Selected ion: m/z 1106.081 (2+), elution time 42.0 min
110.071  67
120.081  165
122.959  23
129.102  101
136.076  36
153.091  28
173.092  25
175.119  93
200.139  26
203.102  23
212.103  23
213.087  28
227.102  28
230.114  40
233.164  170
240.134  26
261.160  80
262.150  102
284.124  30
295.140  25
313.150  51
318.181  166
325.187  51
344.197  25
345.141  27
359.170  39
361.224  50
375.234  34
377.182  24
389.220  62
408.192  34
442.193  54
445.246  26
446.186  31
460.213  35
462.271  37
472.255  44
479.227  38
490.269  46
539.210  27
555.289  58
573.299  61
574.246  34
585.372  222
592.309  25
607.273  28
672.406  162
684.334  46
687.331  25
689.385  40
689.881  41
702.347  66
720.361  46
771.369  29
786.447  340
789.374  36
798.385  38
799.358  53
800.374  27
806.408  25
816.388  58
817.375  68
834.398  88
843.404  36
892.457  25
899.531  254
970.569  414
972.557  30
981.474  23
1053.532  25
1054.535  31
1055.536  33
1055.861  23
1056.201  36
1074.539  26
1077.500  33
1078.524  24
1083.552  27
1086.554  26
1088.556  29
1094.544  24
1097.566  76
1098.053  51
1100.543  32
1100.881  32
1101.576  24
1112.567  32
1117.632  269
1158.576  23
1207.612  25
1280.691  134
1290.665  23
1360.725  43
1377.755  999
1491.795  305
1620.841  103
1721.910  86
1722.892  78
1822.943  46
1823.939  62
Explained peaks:
175.119 y1 +R
262.150 y2 +S
375.234 y3 +L
585.372 y5 +PL
672.406 y6 +S
786.447 y7 +N
899.531 y8 +I
970.569 y9 +A
1117.632 y10 +F
1280.691 y11 +Y
1377.755 y12 +P
689.385 y12²⁺
1491.795 y13 +N
1620.841 y14 +E
1721.910 y15 +T
1822.943 y16 +T
261.160 b2 +FI
318.181 b3 +G
389.220 b4 +A
490.269 b5 +T
720.361 b7 +TE
834.398 b8 +N
1360.725 y12-NH3
472.255 b5-H2O
573.299 b6-H2O
702.347 b7-H2O
816.388 b8-H2O
817.375 b8-NH3
1077.500 b10-NH3
233.164 a2
361.224 a4
462.271 a5
806.408 a8
1097.566 prec-NH3²⁺
173.092 internal-AT
203.102 internal-TT
212.103 internal-NP
230.114 internal-GAT
345.141 internal-TEN
408.192 internal-PYF
442.193 internal-TENP
446.186 internal-TTEN
479.227 internal-PYFA
592.309 internal-PYFAI
120.081 Imm-F
136.076 Imm-Y
689.881 y12²⁺ iso1
1823.939 y16 iso1
ID: FIGATTENPYFAINSPLLSR - 99%
Modifications: none
Formula: C102H155N25O30
Explained intensity: 75%
Backbone bonds with an ion: 17 of 19
From protein: Replication-associated recombination protein A (Amuc_0027, B2UL85)
Residues: 148-167
Species: Akkermansia muciniphila
Observed mass: 2210.147 Da
Order not fixed by the main ion series: F1-I2, P16-L17

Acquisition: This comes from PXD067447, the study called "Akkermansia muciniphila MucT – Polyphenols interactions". Sample from Akkermansia muciniphila ATCC BAA-835. The sample: strain: MucT (ATCC BAA-835); material: cells; medium: basal medium; treatment: vehicle control; time: 21 h. Protease for the digest: trypsin. Spectra were recorded on Orbitrap Exploris 480 using HCD fragmentation.